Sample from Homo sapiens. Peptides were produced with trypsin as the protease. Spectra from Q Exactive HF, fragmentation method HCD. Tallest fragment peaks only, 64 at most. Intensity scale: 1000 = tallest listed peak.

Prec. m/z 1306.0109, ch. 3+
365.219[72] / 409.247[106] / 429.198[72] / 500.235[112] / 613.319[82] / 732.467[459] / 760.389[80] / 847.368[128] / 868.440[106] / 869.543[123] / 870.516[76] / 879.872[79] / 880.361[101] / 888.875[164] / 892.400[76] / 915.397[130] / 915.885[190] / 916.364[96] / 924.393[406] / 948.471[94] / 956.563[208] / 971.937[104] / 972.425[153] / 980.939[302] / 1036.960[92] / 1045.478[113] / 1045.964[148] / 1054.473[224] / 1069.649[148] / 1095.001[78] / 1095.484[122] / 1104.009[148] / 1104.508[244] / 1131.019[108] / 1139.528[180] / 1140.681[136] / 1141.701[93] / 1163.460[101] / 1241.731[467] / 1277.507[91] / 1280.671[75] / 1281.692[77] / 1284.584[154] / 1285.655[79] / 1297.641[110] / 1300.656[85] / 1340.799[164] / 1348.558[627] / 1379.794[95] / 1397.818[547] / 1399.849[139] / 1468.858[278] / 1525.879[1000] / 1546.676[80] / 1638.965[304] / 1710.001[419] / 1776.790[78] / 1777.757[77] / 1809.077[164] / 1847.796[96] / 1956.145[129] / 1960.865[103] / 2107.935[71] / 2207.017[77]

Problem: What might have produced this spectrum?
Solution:
1. RM(ox)DGGSGGLGSGDNAPTTEALFVALGAGVTALSHPLLYVK: 99%

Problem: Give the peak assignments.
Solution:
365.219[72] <?> / 409.247[106] <y3> / 429.198[72] <internal PTTE> / 500.235[112] <internal PTTEA> / 613.319[82] <internal PTTEAL> / 732.467[459] <y6> / 760.389[80] <?> / 847.368[128] <b9> / 868.440[106] <?> / 869.543[123] <?> / 870.516[76] <?> / 879.872[79] <b19-H2O(2+)> / 880.361[101] <b19-NH3(2+)> / 888.875[164] <b19(2+)> / 892.400[76] <?> / 915.397[130] <b20-H2O(2+)> / 915.885[190] <b20-NH3(2+)> / 916.364[96] <?> / 924.393[406] <b20(2+)> / 948.471[94] <?> / 956.563[208] <y8> / 971.937[104] <b21-H2O(2+)> / 972.425[153] <b21-NH3(2+)> / 980.939[302] <b21(2+)> / 1036.960[92] <?> / 1045.478[113] <b22-H2O(2+)> / 1045.964[148] <b22-NH3(2+)> / 1054.473[224] <b22(2+)> / 1069.649[148] <y9> / 1095.001[78] <b23-H2O(2+)> / 1095.484[122] <b23-NH3(2+)> / 1104.009[148] <b23(2+)> / 1104.508[244] <b23(2+)+i> / 1131.019[108] <b24-NH3(2+)> / 1139.528[180] <b24(2+)> / 1140.681[136] <y10> / 1141.701[93] <?> / 1163.460[101] <?> / 1241.731[467] <y11> / 1277.507[91] <b14> / 1280.671[75] <?> / 1281.692[77] <?> / 1284.584[154] <?> / 1285.655[79] <?> / 1297.641[110] <?> / 1300.656[85] <?> / 1340.799[164] <y12> / 1348.558[627] <b15> / 1379.794[95] <y13-H2O> / 1397.818[547] <y13> / 1399.849[139] <?> / 1468.858[278] <y14> / 1525.879[1000] <y15> / 1546.676[80] <b17> / 1638.965[304] <y16> / 1710.001[419] <y17> / 1776.790[78] <?> / 1777.757[77] <?> / 1809.077[164] <y18> / 1847.796[96] <b20> / 1956.145[129] <y19> / 1960.865[103] <b21> / 2107.935[71] <b22> / 2207.017[77] <b23>

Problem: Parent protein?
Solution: Mitochondrial carrier homolog 1 (MTCH1, Q9NZJ7), residues 64 to 103.

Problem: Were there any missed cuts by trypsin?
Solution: n = 1; after R1.

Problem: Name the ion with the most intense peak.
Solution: The peak at m/z 1525.879 is y15: the last 15 residues (GAGVTALSHPLLYVK), charge 1+.

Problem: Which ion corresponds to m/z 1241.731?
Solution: The identity of the m/z 1241.731 peak is y11: the last 11 residues (TALSHPLLYVK), charge 1+.